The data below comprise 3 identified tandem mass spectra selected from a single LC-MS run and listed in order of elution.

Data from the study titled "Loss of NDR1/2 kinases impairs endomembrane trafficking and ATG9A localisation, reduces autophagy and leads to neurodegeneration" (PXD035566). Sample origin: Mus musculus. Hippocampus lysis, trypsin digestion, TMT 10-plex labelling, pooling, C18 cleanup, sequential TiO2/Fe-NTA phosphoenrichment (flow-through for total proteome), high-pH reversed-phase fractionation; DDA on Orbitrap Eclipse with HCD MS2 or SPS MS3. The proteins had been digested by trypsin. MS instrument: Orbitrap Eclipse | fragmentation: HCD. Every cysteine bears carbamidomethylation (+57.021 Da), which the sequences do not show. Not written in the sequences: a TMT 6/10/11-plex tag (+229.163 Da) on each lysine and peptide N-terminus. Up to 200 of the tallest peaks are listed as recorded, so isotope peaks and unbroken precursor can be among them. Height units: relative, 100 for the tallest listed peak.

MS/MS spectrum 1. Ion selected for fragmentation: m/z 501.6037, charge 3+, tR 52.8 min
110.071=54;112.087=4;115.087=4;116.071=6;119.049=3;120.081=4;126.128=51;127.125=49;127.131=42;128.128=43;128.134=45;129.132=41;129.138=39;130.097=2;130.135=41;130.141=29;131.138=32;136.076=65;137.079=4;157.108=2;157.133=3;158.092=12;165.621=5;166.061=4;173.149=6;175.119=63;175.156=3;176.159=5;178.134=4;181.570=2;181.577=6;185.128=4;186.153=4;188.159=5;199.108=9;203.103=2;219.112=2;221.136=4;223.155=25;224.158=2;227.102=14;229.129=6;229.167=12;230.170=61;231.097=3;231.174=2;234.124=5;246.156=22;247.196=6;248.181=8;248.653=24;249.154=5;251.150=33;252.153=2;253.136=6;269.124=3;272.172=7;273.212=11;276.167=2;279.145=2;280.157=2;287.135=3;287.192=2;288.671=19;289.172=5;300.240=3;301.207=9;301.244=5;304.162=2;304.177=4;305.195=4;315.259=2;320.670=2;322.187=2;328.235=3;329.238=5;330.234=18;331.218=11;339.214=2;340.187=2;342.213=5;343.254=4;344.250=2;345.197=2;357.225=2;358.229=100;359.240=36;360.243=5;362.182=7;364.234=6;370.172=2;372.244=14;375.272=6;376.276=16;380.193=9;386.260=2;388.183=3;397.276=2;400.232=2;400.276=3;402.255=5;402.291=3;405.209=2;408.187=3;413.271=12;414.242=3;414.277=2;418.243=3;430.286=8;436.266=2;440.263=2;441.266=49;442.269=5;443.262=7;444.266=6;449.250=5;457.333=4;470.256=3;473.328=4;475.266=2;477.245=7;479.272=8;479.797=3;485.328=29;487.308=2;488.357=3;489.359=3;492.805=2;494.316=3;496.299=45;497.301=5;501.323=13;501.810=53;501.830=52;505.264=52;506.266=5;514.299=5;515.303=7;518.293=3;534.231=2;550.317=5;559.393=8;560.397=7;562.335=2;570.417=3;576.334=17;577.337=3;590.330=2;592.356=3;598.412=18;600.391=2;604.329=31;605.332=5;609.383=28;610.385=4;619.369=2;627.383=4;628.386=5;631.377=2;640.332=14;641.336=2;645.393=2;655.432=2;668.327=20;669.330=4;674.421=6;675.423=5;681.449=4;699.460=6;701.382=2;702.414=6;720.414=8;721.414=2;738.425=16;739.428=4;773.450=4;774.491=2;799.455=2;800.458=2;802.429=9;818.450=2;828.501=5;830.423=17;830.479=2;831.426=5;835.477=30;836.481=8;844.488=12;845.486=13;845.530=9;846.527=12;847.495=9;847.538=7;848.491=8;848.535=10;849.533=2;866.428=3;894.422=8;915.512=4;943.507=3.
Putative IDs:
1. QM[+15.9949]YPELHIAR, probability 0.99
Molecular formula: C64[13C]4H108N17[15N]O18S
Explained intensity: 66%
Cleavages seen: 9 of 9
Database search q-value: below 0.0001
Fragment annotation:
110.071 → imm H
112.087 → imm R-NH3
126.128 → reporter
127.125 → reporter
127.131 → reporter
128.128 → reporter
128.134 → reporter
129.132 → reporter
129.138 → reporter
130.135 → reporter
130.141 → reporter
131.138 → reporter
136.076 → imm Y
137.079 → imm Y isotope
157.108 → y1-H2O+
157.133 → IA-CO internal
158.092 → y1-NH3+
175.119 → y1+
185.128 → IA internal
199.108 → PE-CO internal
223.155 → LH-CO internal
224.158 → LH-CO internal isotope
227.102 → PE internal
229.129 → y2-NH3+
230.170 → tag ion
231.174 → tag ion isotope
246.156 → y2+
248.653 → y4++
249.154 → y4++ isotope
251.150 → LH internal
252.153 → LH internal isotope
305.195 → y5++
322.187 → HIA internal
330.234 → a1+
340.187 → PEL internal
342.213 → y3-NH3+
358.229 → b1+
359.240 → y3+
360.243 → y3+ isotope
362.182 → ELH-H2O internal
364.234 → LHI internal
380.193 → ELH internal
418.243 → y7++
441.266 → b2-CH4SO+
442.269 → b2-CH4SO+ isotope
477.245 → PELH internal
479.272 → y4-NH3+
496.299 → y4+
497.301 → y4+ isotope
505.264 → b2+
506.266 → b2+ isotope
590.330 → PELHI internal
592.356 → y5-NH3+
604.329 → b3-CH4SO+
605.332 → b3-CH4SO+ isotope
609.383 → y5+
610.385 → y5+ isotope
640.332 → a3+
641.336 → a3+ isotope
668.327 → b3+
669.330 → b3+ isotope
701.382 → b4-CH4SO+
720.414 → y6-H2O+
721.414 → y6-H2O+ isotope
738.425 → y6+
739.428 → y6+ isotope
818.450 → y7-NH3+
830.423 → b5-CH4SO+
831.426 → b5-CH4SO+ isotope
835.477 → y7+
836.481 → y7+ isotope
866.428 → a5+
894.422 → b5+
943.507 → b6-CH4SO+

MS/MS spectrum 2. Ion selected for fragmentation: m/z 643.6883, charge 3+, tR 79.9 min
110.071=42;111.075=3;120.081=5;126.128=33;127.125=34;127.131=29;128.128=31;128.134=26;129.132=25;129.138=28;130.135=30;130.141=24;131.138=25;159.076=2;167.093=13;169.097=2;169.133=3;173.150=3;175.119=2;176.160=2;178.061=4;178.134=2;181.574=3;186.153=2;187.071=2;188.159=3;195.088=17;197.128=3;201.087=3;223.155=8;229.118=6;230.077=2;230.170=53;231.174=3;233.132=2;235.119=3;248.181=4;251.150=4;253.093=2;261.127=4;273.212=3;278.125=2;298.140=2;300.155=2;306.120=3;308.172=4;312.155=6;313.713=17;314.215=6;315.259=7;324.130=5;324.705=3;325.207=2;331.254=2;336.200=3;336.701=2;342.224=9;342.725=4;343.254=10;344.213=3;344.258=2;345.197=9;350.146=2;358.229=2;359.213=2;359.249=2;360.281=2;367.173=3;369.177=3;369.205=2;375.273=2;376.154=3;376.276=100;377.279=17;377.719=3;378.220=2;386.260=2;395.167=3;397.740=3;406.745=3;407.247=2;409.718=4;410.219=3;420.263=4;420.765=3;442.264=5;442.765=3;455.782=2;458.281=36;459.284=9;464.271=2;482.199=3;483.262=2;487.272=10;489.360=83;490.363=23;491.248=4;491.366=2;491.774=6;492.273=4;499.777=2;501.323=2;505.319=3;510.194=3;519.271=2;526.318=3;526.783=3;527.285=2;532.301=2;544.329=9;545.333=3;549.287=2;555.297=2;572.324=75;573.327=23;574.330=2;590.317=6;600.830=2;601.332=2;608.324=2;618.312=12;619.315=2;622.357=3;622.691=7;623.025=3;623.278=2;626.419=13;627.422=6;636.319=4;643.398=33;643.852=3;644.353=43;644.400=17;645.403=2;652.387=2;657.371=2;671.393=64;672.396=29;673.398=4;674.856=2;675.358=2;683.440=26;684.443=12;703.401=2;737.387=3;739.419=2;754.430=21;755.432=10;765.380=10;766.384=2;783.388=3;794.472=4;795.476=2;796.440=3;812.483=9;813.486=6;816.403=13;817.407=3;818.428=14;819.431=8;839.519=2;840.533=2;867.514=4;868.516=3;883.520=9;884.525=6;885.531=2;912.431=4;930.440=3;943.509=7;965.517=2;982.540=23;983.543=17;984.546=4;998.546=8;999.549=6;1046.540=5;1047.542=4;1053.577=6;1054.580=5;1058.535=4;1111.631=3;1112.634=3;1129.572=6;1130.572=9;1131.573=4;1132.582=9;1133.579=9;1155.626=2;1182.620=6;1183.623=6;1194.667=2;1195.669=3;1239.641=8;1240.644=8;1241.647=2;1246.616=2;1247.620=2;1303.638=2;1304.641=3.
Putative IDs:
1. LDNVM[+15.9949]LDAEGHIK, probability 0.99
Molecular formula: C78[13C]8H143N19[15N]2O26S
Explained intensity: 79%
Cleavages seen: 12 of 12
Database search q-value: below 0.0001
Fragment annotation:
110.071 → imm H
111.075 → imm H isotope
126.128 → reporter
127.125 → reporter
127.131 → reporter
128.128 → reporter
128.134 → reporter
129.132 → reporter
129.138 → reporter
130.135 → reporter
130.141 → reporter
131.138 → reporter
159.076 → DA-CO internal
167.093 → GH-CO internal
187.071 → DA internal
195.088 → GH internal
201.087 → AE internal
223.155 → HI-CO internal
229.118 → LD internal
230.077 → DN internal
230.170 → tag ion
231.174 → tag ion isotope
233.132 → M[+15.9949]L-CO internal
251.150 → HI internal
261.127 → M[+15.9949]L internal
300.155 → LDA internal
306.120 → EGH-H2O internal
308.172 → GHI internal
313.713 → y3++
314.215 → y3++ isotope
315.259 → a1+
324.130 → EGH internal
342.224 → y4++
342.725 → y4++ isotope
343.254 → b1+
344.258 → b1+ isotope
359.249 → y1-NH3+
376.154 → M[+15.9949]LD internal
376.276 → y1+
377.279 → y1+ isotope
395.167 → AEGH internal
397.740 → y5-H2O++
406.745 → y5++
407.247 → y5++ isotope
442.264 → y6++
442.765 → y6++ isotope
458.281 → b2+
459.284 → b2+ isotope
489.360 → y2+
490.363 → y2+ isotope
491.366 → y2+ 2nd isotope
499.777 → y7++
544.329 → a3+
545.333 → a3+ isotope
555.297 → b3-NH3+
572.324 → b3+
573.327 → b3+ isotope
574.330 → b3+ 2nd isotope
622.357 → p-CH4SO+++
626.419 → y3+
627.422 → y3+ isotope
643.398 → a4+
644.400 → a4+ isotope
645.403 → a4+ 2nd isotope
671.393 → b4+
672.396 → b4+ isotope
673.398 → b4+ 2nd isotope
683.440 → y4+
684.443 → y4+ isotope
754.430 → b5-CH4SO+
755.432 → b5-CH4SO+ isotope
794.472 → y5-H2O+
795.476 → y5-H2O+ isotope
812.483 → y5+
813.486 → y5+ isotope
818.428 → b5+
819.431 → b5+ isotope
867.514 → b6-CH4SO+
868.516 → b6-CH4SO+ isotope
883.520 → y6+
884.525 → y6+ isotope
885.531 → y6+ 2nd isotope
982.540 → b7-CH4SO+
983.543 → b7-CH4SO+ isotope
984.546 → b7-CH4SO+ 2nd isotope
998.546 → y7+
999.549 → y7+ isotope
1046.540 → b7+
1047.542 → b7+ isotope
1053.577 → b8-CH4SO+
1054.580 → b8-CH4SO+ isotope
1111.631 → y8+
1112.634 → y8+ isotope
1182.620 → b9-CH4SO+
1183.623 → b9-CH4SO+ isotope
1194.667 → y9-CH4SO+
1195.669 → y9-CH4SO+ isotope
1239.641 → b10-CH4SO+
1240.644 → b10-CH4SO+ isotope
1241.647 → b10-CH4SO+ 2nd isotope
1246.616 → b9+
1247.620 → b9+ isotope
1303.638 → b10+
1304.641 → b10+ isotope
Looks chimeric with: QEMFPHDPAEALCR, charge 3, m/z 643.98; its peaks: y1+ 175.119, b2+ 487.272, y4+ 519.271, b3+ 618.312, b4+ 765.380, y7+ 816.403

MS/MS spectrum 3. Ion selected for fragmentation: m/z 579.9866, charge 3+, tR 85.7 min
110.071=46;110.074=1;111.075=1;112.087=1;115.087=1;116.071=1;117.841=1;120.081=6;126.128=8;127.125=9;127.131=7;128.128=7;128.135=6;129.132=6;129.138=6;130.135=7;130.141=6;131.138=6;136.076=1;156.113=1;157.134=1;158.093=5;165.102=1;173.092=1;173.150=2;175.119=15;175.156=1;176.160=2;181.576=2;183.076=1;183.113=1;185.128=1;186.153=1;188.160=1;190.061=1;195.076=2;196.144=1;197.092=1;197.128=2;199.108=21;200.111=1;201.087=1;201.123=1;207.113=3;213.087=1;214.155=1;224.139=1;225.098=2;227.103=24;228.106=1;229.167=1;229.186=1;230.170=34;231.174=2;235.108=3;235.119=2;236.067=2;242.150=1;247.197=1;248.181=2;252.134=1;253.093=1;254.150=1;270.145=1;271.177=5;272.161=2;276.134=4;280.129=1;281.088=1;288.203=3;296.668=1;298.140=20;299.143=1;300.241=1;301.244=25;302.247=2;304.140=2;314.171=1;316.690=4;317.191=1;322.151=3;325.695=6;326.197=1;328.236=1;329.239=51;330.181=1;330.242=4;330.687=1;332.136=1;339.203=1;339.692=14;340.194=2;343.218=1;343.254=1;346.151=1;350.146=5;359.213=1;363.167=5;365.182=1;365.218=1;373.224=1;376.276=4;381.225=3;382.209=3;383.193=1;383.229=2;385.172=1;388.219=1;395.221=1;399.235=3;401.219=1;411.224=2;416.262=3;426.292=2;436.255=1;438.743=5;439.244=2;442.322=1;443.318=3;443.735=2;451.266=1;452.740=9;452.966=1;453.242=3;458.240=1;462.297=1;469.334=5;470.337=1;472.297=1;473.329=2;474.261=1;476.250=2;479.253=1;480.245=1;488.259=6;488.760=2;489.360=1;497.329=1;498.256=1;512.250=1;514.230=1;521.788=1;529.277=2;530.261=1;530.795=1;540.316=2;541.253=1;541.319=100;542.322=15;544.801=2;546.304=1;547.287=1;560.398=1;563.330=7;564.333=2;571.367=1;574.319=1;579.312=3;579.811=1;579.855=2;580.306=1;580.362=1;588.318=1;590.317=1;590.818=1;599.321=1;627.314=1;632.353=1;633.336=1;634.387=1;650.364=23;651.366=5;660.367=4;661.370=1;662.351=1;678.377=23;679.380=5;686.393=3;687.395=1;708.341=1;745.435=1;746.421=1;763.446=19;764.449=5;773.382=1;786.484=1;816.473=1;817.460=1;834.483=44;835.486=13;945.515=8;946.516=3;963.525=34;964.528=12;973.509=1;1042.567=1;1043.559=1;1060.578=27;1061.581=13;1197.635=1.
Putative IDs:
1. VPDHPEALSFQIR, probability 0.99
Molecular formula: C76[13C]4H125N20[15N]O22
Explained intensity: 86%
Cleavages seen: 12 of 12
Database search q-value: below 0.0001
Fragment annotation:
110.071 → imm H
111.075 → imm H isotope
112.087 → imm R-NH3
120.081 → imm F
126.128 → reporter
127.125 → reporter
127.131 → reporter
128.128 → reporter
128.135 → reporter
129.132 → reporter
129.138 → reporter
130.135 → reporter
130.141 → reporter
131.138 → reporter
157.134 → AL-CO internal
158.093 → y1-NH3+
173.092 → EA-CO internal
175.119 → y1+
183.076 → EA-H2O internal
183.113 → LS-H2O internal
185.128 → AL internal
199.108 → PE-CO internal
200.111 → PE-CO internal isotope
201.087 → EA internal
201.123 → LS internal
207.113 → SF-CO internal
213.087 → PD internal
214.155 → QI-CO internal
225.098 → DH-CO internal
227.103 → PE internal
228.106 → PE internal isotope
230.170 → tag ion
231.174 → tag ion isotope
235.108 → SF internal
235.119 → HP internal
242.150 → QI internal
253.093 → DH internal
254.150 → ALS-H2O internal
271.177 → y2-NH3+
272.161 → ALS internal
276.134 → FQ internal
280.129 → PEA-H2O internal
288.203 → y2+
298.140 → PEA internal
299.143 → PEA internal isotope
301.244 → a1+
302.247 → a1+ isotope
314.171 → EAL internal
329.239 → b1+
330.242 → b1+ isotope
330.687 → b4-H2O++
339.692 → b4++
340.194 → b4++ isotope
350.146 → PDH internal
363.167 → SFQ internal
373.224 → y6-H2O++
388.219 → b5++
399.235 → y3-NH3+
411.224 → PEAL internal
416.262 → y3+
426.292 → b2+
443.735 → b6-H2O++
452.740 → b6++
453.242 → b6++ isotope
476.250 → LSFQ internal
479.253 → b7-H2O++
488.259 → b7++
488.760 → b7++ isotope
498.256 → PEALS internal
521.788 → y9-H2O++
530.795 → y9++
541.319 → b3+
542.322 → b3+ isotope
544.801 → b8++
546.304 → y4-NH3+
563.330 → y4+
564.333 → y4+ isotope
588.318 → b9++
590.317 → y10-H2O++
590.818 → y10-H2O++ isotope
599.321 → y10++
632.353 → y5-H2O+
633.336 → y5-NH3+
650.364 → y5+
651.366 → y5+ isotope
660.367 → b4-H2O+
661.370 → b4-H2O+ isotope
678.377 → b4+
679.380 → b4+ isotope
745.435 → y6-H2O+
746.421 → y6-NH3+
763.446 → y6+
764.449 → y6+ isotope
816.473 → y7-H2O+
817.460 → y7-NH3+
834.483 → y7+
835.486 → y7+ isotope
945.515 → y8-H2O+
946.516 → y8-H2O+ isotope
963.525 → y8+
964.528 → y8+ isotope
1042.567 → y9-H2O+
1060.578 → y9+
1061.581 → y9+ isotope
1197.635 → y10+